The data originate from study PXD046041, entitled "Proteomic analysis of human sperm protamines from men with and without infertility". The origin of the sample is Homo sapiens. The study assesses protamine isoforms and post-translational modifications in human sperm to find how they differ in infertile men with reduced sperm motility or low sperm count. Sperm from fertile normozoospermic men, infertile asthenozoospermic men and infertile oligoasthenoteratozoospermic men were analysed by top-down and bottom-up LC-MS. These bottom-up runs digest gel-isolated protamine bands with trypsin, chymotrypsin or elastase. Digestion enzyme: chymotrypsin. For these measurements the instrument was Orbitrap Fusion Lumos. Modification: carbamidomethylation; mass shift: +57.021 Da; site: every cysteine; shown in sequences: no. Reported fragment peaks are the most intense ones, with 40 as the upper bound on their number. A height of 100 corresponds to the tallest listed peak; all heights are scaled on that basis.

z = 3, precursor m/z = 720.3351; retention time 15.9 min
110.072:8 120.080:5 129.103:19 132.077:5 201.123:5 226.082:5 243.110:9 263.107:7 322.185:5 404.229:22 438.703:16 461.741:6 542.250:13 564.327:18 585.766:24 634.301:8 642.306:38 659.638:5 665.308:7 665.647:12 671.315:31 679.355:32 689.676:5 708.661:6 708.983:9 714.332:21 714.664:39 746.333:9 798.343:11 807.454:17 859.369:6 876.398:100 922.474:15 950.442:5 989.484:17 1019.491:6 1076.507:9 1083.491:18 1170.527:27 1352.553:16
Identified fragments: no assignments
Possible peptides: no peptide assigned